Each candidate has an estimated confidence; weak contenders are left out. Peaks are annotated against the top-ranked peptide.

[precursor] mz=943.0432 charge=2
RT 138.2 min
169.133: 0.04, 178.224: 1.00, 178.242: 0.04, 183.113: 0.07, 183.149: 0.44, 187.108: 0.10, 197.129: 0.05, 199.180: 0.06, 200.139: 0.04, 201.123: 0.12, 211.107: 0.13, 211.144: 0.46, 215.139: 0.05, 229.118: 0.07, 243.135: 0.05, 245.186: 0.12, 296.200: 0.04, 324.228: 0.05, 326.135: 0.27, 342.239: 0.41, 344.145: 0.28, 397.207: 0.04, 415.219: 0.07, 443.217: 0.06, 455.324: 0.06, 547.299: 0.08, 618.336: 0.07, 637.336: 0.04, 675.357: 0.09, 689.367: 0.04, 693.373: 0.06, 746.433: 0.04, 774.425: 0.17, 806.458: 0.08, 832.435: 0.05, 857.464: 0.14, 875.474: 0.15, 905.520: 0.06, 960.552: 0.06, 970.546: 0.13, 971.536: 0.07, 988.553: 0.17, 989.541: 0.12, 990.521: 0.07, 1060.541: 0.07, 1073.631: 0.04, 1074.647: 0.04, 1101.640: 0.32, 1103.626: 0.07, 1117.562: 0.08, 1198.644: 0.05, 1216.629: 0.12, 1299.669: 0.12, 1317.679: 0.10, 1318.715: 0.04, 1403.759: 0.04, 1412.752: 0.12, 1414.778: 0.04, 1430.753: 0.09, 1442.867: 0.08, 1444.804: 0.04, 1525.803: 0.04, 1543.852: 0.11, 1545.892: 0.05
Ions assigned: 245.186 (y2+ +LL) | 342.239 (y3+ +P) | 455.324 (y4+ +L) | 1442.867 (y15+) | 229.118 (b2+ +EV) | 344.145 (b3+ +D) | 443.217 (b4+ +V) | 1060.541 (b11+) | 1117.562 (b12+ +G) | 1216.629 (b13+ +V) | 1317.679 (b14+ +T) | 1430.753 (b15+ +I) | 1543.852 (b16+ +L) | 324.228 (y3-H2O+) | 211.107 (b2-H2O+) | 326.135 (b3-H2O+) | 1299.669 (b14-H2O+) | 1412.752 (b15-H2O+) | 201.123 (a2+) | 415.219 (a4+) | 547.299 (int(PVVGGH))
Sequences that fit:
- EVDVPVVGGHAGVTILPLL (0.99)
Mods: none; Calculated mass: 1884.0720 Da; Precursor error: -0.1 ppm; Intensity explained: 35%; Cleavages seen: 10 of 18

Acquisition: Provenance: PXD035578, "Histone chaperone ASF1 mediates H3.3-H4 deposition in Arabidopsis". organism=Arabidopsis thaliana. Conditions of this sample: strain: Col-0; method: IP-MS, 140 min gradient, Orbitrap. Protein digestion was performed with trypsin. Fragmented by HCD.